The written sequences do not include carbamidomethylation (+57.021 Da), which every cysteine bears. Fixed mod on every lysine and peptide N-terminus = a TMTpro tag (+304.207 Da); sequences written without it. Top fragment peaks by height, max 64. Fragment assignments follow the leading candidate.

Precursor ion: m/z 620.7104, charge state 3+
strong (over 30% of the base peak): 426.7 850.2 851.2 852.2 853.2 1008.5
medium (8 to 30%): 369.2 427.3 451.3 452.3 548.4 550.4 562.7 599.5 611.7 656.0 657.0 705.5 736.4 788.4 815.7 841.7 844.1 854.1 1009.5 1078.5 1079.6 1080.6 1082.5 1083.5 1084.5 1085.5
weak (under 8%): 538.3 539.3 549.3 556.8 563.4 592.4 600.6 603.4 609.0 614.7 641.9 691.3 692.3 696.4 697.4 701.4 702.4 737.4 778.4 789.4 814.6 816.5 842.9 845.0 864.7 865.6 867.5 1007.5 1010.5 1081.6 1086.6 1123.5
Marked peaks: 426.7: b2++; 852.2: b2; 1008.5: y6; 451.3: y1; 705.5: b7++; 1009.5: y6 13C; 656.0: b6++; 550.4: y2; 562.7: b5++ or y7++; 736.4: y3; 369.2: b1++ or y3++; 1123.5: y7
First choice: KN[Deamidated]GSQWVK (confidence 98%)
Matched intensity: 34% | Backbone bonds with an ion: 5 of 7 | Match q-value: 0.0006

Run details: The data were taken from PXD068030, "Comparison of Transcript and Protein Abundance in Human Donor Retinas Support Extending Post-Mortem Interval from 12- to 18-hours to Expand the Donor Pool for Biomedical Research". Sample source (organism): Homo sapiens. Experimental condition: material: retina (macular punch inferior to fovea); mixed in multiplex: post-mortem interval 12 h and 18 h, 7 donors; fraction: high pH fraction 32% acetonitrile. Protease: trypsin. Data were collected with CID fragmentation on Orbitrap Eclipse. Fragment masses are of low resolution, good to about 0.5 m/z.